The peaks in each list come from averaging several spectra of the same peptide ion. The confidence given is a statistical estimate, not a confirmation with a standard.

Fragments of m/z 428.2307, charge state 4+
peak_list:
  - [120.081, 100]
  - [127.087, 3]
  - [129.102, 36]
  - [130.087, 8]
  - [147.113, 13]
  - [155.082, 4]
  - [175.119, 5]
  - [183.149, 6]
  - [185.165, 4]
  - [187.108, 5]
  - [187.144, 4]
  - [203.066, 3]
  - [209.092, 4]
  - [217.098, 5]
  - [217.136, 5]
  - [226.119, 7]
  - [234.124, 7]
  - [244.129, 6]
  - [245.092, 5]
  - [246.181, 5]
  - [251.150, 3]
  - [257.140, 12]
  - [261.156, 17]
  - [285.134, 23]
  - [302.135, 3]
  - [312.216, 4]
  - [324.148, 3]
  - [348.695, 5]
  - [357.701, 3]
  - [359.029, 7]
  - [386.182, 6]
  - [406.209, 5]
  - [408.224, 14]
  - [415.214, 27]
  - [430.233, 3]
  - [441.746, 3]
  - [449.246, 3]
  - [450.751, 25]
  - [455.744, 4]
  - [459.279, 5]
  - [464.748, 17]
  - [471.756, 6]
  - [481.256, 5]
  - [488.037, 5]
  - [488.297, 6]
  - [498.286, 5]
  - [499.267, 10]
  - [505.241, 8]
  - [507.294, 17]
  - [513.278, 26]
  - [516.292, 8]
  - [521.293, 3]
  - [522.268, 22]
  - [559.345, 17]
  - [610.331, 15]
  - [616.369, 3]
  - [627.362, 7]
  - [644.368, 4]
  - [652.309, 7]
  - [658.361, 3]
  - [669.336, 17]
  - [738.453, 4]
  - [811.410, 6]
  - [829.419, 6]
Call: HFTLKSDVLFNFNK
ID confidence: 99%
Alternative assignments: nothing close
Order not fixed by the main ion series: H1-F2
Fragment annotation: 147.113 -> y1, 261.156 -> y2, 408.224 -> y3, 522.268 -> y4, 669.336 -> y5, 285.134 -> b2, 386.182 -> b3, 499.267 -> b4, 627.362 -> b5, 357.701 -> b6++, 829.419 -> b7, 415.214 -> b7++, 464.748 -> b8++, 521.293 -> b9++, 129.102 -> y1-H2O, 130.087 -> y1-NH3, 244.129 -> y2-NH3, 505.241 -> y4-NH3, 652.309 -> y5-NH3, 481.256 -> b4-H2O, 610.331 -> b5-NH3, 348.695 -> b6-H2O++, 811.410 -> b7-H2O, 406.209 -> b7-H2O++, 455.744 -> b8-H2O++, 257.140 -> a2, 203.066 -> int SD, 302.135 -> int SDV, 430.233 -> int KSDV, 120.081 -> Imm-F

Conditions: Origin (species): Escherichia coli. Fragmentation was done with HCD.